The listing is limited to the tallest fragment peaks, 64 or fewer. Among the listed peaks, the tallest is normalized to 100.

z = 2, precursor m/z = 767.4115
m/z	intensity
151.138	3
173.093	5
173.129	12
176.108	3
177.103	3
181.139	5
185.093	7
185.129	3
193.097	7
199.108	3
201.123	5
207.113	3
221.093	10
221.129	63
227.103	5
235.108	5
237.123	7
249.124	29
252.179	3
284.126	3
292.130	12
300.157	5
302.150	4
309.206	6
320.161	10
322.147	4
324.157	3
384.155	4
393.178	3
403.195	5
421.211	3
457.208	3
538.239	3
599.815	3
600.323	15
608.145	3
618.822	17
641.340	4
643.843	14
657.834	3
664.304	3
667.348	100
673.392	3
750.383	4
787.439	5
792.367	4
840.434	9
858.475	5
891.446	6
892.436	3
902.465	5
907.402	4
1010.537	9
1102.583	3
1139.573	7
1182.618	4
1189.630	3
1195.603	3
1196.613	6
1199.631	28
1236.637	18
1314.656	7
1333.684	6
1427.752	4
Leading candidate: SIPPEGLAQSELMR[Label:13C(6)]
Confidence: 99%
Not ruled out: none
Chemical formula: C59[13C]6H110N18O22S
Calculated mass: 1532.7964 Da
Share of listed intensity explained: 36%
Backbone bonds with an ion: 7 of 13
Protein's organism: Homo sapiens
Neutral mass: 1532.808 Da
Peak labels: [(173.129, "a(2)+"), (181.139, "y(1)+"), (201.123, "b(2)+"), (284.126, "int. PEG"), (300.157, "int. EGL"), (324.157, "int. PPE"), (618.822, "y(11)++"), (641.340, "y(5)+"), (667.348, "y(12)++"), (840.434, "y(7)+"), (1010.537, "y(9)+"), (1139.573, "y(10)+"), (1236.637, "y(11)+"), (1333.684, "y(12)+")]

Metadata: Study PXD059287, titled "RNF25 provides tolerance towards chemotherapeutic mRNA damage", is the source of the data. Species of origin: Homo sapiens. Sample details: strain: HAP1; material: cells; dose: 5 µM; time: 4 hours; extract: diGly (ubiquitin remnant) peptide enrichment. Protease used: trypsin. Note that the data were acquired on Q Exactive Plus with HCD fragmentation.